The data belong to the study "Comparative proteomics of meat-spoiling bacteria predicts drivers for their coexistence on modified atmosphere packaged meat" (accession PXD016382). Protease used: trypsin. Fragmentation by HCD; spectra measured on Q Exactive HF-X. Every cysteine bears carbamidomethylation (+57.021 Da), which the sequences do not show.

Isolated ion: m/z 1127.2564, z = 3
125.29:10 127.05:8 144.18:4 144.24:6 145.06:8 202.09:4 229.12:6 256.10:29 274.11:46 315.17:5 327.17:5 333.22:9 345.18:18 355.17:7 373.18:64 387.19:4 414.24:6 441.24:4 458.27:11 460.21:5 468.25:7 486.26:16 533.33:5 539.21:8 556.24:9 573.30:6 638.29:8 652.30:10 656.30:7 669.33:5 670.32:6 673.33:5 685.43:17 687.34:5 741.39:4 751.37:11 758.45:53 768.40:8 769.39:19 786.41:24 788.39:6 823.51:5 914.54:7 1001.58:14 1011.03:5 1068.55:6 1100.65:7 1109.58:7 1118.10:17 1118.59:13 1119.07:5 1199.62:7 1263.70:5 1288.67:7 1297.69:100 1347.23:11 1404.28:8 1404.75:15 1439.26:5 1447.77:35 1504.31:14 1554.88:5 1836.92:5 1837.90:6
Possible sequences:
#1 GSEVISNVPVYVDVDHDKYYVSGVPQTVSVK (prob. 99%)
Modifications: none
Monoisotopic mass: 3378.6984 Da
Error: +14.5 ppm
Matched intensity: 56%
Bond coverage: 18 of 30
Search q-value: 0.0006
Protein's organism: Carnobacterium maltaromaticum
Fragment matches: 373.18: b(4) | 758.45: y(7) | 274.11: b(3) | 256.10: b(3)-18 | 786.41: b(8) | 769.39: b(8)-17 | 345.18: a(4) | 486.26: b(5) | 1001.58: y(10) | 458.27: a(5) | 333.22: y(3) | 145.06: b(2) | 127.05: b(2)-18 | 768.40: b(8)-18 | 468.25: b(5)-18 | 914.54: y(9) | 355.17: b(4)-18 | 1109.58: y(20)-17^2 | 1100.65: y(11) | 1199.62: y(21)^2 | 1288.67: y(23)-18^2 | 573.30: b(6) | 229.12: internal EV | 1068.55: y(19)^2 | 414.24: internal VISN | 670.32: b(7)-17 | 687.34: b(7) | 1011.03: y(18)^2 | 327.17: internal PQT | 1263.70: y(12) | 1554.88: y(14) | 315.17: internal ISN | 533.33: y(5) | 669.33: b(7)-18 | 202.09: internal SN